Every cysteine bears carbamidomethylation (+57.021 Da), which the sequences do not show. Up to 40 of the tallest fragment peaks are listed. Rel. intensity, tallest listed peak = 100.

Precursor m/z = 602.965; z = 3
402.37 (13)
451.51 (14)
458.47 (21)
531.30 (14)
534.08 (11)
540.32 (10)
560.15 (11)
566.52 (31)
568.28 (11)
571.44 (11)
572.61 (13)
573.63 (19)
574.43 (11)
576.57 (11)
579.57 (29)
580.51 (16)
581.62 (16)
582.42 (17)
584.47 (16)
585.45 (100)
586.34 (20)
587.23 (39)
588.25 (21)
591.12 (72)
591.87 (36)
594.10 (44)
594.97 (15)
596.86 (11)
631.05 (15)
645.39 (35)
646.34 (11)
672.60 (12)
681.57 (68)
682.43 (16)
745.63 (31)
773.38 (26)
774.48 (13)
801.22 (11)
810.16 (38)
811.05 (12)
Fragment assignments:
402.37  y3 +LNR
531.30  y4 +E
645.39  y5 +N
773.38  y6 +Q
451.51  y7^2 +K
566.52  y9^2 +TE
631.05  y10^2 +E
681.57  y11^2 +T
745.63  y12^2 +K
810.16  y13^2 +E
646.34  y5 M+1
774.48  y6 M+1
Top hit: STEKTETEKQNELNR [99%]
Mods: none
Backbone bonds with an ion: 10 of 14
Neutral mass: 1805.873 Da

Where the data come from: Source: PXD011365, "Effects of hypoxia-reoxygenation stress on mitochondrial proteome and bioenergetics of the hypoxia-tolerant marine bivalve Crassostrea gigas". The specimen is from Magallana gigas. Enzyme: trypsin. Fragment m/z values are accurate only to about 0.5.